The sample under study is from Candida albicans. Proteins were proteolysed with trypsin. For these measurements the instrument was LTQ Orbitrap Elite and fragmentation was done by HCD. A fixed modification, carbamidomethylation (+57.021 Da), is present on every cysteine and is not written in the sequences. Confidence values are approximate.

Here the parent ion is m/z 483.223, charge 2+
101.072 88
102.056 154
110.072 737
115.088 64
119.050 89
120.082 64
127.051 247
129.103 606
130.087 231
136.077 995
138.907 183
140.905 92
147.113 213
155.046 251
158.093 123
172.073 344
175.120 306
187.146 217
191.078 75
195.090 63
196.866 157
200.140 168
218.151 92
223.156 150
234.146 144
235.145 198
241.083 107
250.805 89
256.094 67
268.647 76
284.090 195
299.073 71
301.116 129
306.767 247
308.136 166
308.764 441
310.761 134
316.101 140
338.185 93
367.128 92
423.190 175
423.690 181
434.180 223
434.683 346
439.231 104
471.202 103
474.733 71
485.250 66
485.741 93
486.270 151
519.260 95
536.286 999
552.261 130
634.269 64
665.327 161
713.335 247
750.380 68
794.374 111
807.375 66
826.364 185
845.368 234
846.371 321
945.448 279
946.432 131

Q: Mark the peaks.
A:
y1 +R: 175.120
y2 +Y: 338.185
y3 +T: 439.231
y4 +P: 536.286
y4²⁺: 268.647
y5 +E: 665.327
y6 +E: 794.374
b2 +GN: 172.073
b3 +E: 301.116
y1-NH3: 158.093
y4-NH3: 519.260
b2-NH3: 155.046
b3-NH3: 284.090
Imm-E: 102.056
Imm-Y: 136.077

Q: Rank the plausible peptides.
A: GNEEPTYR - very strong

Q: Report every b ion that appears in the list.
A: b2 and b3.